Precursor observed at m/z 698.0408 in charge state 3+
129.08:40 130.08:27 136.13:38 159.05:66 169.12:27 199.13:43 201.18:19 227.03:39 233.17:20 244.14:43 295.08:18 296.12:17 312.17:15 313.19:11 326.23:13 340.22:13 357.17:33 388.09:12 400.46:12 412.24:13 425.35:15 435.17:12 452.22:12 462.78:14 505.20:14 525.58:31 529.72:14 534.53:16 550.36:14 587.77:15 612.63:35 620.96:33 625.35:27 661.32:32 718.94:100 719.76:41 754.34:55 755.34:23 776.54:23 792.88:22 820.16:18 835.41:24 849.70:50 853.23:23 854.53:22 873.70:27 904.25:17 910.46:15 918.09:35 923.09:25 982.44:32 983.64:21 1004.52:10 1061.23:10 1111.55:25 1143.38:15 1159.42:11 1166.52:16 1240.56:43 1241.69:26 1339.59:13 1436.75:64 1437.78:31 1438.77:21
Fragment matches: y3 (425.35), y5 (625.35), y6 (754.34), y8 (982.44), y9 (1111.55), y10 (1240.56), y10^2 (620.96), y11 (1339.59), y12 (1436.75), y12^2 (718.94), b2 (244.14), b3 (357.17), b4-18 (452.22), y7-18 or b8-17 (835.41), immonium W (159.05), y6 iso1 (755.34), y10 iso1 (1241.69), y12 iso1 (1437.78)
Peptide: WGLLSVPVEEEVESLHLR
Certainty: 98%
Could also be: none found
Molecular formula: C95H150N24O29 | Matched intensity: 40% | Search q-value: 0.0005 | Source protein: DnaJ homolog subfamily C member 13 isoform X1 (dnajc13.S, A0A8J0VMZ4) | Stretches of unproven order: W1-G2, L4-V6, E11-V12, S14-L15, H16-R18

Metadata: The sample is from Xenopus laevis. Peptides were generated by digestion with trypsin. Acquisition details: instrument Orbitrap Fusion, fragmentation HCD. Fragments were measured at unit resolution, so match them within 0.5 m/z.